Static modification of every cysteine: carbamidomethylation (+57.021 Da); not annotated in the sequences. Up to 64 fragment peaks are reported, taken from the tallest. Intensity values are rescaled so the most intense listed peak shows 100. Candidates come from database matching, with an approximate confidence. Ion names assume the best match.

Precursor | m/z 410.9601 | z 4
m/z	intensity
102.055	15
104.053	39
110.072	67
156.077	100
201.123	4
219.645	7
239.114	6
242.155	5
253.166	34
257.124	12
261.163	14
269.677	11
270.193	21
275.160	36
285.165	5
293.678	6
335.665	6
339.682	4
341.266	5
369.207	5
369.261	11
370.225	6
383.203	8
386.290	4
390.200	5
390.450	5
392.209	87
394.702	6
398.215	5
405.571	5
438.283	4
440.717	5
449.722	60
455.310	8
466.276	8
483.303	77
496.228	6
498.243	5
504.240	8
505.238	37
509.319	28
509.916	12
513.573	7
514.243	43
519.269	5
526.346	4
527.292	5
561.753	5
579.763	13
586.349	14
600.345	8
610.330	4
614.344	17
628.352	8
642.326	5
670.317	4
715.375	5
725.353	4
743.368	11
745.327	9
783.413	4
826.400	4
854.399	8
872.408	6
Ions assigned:
156.077 → y1
257.124 → y2
335.665 → y5(2+)
783.413 → y6
392.209 → y6(2+)
449.722 → y7(2+)
514.243 → y8(2+)
579.763 → y9(2+)
509.916 → y12(3+)
270.193 → b2
369.261 → b3
483.303 → b4
242.155 → b4(2+)
614.344 → b5
239.114 → y2-18
383.203 → y6-18(2+)
440.717 → y7-18(2+)
505.238 → y8-18(2+)
253.166 → b2-17
466.276 → b4-17
341.266 → a3
455.310 → a4
586.349 → a5
527.292 → internal LREQ
102.055 → Imm-E
104.053 → Imm-M
110.072 → Imm-H
Putative peptide: IRVNMEDLREQTH, 99%
Modifications: none
Error: +0.8 ppm
Matched intensity: 72%
Cleavages seen: 10 of 12
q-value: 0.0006
Observed mass: 1639.811 Da
Order taken from the database: R9-Q11

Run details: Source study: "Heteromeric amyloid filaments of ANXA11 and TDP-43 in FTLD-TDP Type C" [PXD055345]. Organism: Homo sapiens. Experimental condition: material: prefrontal cortex, sarkosyl-insoluble filament extract; clinical group: FTLD-TDP type C; extract: sarkosyl-insoluble, chymotrypsin digest; fraction: 5. enzyme=chymotrypsin. The mass spectrometer used was Q Exactive Plus, with HCD as the fragmentation method.